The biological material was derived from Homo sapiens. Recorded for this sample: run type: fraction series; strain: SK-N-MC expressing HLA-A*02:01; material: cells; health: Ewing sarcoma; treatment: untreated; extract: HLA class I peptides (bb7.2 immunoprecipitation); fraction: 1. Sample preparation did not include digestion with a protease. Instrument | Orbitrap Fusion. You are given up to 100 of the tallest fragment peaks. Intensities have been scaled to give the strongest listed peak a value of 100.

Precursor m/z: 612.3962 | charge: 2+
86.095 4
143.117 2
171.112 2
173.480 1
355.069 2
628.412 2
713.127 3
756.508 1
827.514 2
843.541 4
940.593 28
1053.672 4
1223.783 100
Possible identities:
#1 GLLPSKIRINL (prob. 0.99)
PTMs: none
Elemental formula: C56H102N16O14
Calculated monoisotopic mass: 1222.7761 Da
Protein match: Transcription factor E2F6 (E2F6, O75461)
Position in protein: 34-44
Species: Homo sapiens
Fragment assignments: 86.095 is immonium L/I, 143.117 is a(2), 171.112 is b(2), 628.412 is y(5), 756.508 is y(6), 843.541 is y(7), 940.593 is y(8), 1053.672 is y(9), 1223.783 is precursor